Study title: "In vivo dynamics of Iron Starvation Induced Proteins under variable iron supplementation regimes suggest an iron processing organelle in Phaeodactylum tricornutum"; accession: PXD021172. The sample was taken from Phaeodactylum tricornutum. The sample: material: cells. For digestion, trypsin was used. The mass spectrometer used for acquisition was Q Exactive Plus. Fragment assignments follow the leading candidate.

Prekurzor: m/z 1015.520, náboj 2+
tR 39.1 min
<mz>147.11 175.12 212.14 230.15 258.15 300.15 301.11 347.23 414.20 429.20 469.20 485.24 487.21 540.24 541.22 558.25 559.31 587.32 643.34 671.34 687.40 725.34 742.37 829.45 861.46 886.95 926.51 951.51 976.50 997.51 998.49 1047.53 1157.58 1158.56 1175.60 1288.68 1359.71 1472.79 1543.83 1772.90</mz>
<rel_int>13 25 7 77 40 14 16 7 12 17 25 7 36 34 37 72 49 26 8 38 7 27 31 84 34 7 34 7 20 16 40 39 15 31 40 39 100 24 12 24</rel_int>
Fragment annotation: {"y1": 147.11, "y3": 347.23, "y5": 559.31, "y6": 687.40, "y8": 861.46, "y9": 976.50, "y10": 1047.53, "y11": 1175.60, "y12": 1288.68, "y13": 1359.71, "y14": 1472.79, "y15": 1543.83, "y18": 1772.90, "y18^2": 886.95, "b2": 258.15, "b5": 487.21, "b6": 558.25, "b7": 671.34, "b8": 742.37, "y11-H2O": 1157.58, "y11-NH3": 1158.56, "b5-H2O": 469.20, "b6-H2O": 540.24, "a2": 230.15, "a7": 643.34, "int DAI": 300.15, "int GGDA": 301.11}
Likeliest peptide: (+57.02)-SLGGDAIAIQADSSKPDSIK (prob. 0.35); alternatively SLGGD(+57.02)AIAIQADSSKPDSIK (prob. 0.10); alternatively something unlisted (prob. 0.55)
Precursor neutral mass: 2029.025 Da